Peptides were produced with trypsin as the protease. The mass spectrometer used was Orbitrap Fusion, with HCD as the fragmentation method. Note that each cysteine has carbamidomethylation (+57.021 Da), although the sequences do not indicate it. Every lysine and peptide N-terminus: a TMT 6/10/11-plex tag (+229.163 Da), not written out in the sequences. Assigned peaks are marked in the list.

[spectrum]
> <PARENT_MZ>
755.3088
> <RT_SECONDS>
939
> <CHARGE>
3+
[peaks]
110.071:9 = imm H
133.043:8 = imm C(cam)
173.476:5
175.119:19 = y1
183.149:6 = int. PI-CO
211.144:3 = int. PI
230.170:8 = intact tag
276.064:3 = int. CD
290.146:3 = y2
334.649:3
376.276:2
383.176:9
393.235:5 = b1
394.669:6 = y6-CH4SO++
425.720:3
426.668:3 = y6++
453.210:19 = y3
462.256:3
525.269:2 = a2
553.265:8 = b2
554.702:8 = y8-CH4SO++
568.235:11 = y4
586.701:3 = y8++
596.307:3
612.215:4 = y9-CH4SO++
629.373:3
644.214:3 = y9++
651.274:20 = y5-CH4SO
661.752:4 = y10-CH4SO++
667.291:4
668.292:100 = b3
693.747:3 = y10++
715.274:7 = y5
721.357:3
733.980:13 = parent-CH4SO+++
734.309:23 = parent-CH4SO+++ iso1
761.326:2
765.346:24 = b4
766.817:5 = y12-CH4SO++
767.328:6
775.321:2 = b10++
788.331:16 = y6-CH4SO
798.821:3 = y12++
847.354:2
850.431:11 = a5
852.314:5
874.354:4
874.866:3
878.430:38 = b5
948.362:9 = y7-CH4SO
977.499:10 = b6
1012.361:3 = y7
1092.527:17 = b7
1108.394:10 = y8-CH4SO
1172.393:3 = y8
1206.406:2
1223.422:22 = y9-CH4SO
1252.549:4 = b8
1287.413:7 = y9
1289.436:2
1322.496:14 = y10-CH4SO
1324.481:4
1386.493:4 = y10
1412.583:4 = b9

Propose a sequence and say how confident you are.
YCDPIVDCCHM[Oxidation]DYDR (very high, 99%)

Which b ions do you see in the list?
b1, b2, b3, b4, b5, b6, b7, b8, b9 and b10.